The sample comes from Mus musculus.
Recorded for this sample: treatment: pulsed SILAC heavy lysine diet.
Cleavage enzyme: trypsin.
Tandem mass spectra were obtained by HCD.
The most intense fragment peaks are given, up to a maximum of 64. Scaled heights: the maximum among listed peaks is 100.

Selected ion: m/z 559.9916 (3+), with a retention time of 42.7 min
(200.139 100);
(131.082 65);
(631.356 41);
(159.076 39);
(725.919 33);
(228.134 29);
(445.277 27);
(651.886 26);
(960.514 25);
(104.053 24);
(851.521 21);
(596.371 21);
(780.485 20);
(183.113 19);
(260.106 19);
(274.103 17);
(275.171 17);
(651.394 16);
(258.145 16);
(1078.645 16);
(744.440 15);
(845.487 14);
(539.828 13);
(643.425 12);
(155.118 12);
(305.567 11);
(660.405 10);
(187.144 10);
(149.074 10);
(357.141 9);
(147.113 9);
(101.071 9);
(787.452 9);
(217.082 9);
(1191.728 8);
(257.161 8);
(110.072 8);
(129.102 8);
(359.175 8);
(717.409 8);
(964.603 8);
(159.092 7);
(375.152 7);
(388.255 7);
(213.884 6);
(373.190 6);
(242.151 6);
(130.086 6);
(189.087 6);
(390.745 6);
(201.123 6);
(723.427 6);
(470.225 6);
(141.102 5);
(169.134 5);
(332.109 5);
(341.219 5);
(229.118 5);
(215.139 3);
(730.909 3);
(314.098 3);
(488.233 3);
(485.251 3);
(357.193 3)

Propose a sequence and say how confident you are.
NLMQLNLAHNILRK
Posterior probability: 99%

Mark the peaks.
147.113 (y1), 643.425 (y5), 780.485 (y6), 390.745 (y6^2), 851.521 (y7), 964.603 (y8), 1078.645 (y9), 539.828 (y9^2), 1191.728 (y10), 596.371 (y10^2), 660.405 (y11^2), 725.919 (y12^2), 228.134 (b2), 359.175 (b3), 129.102 (y1-H2O), 130.086 (y1-NH3), 651.886 (y11-NH3^2), 717.409 (y12-NH3^2), 200.139 (a2), 242.151 (internal-QL), 260.106 (internal-MQ), 341.219 (internal-LNL), 373.190 (internal-LMQ), 101.071 (immonium Q), 104.053 (immonium M), 110.072 (immonium H)
Likely also present: SADTLWGIQK/2 at m/z 559.80, with 159.076 (b2), 274.103 (b3), 275.171 (y2), 375.152 (b4), 388.255 (y3), 445.277 (y4), 488.233 (b5), 631.356 (y5), 744.440 (y6), 845.487 (y7), 960.514 (y8)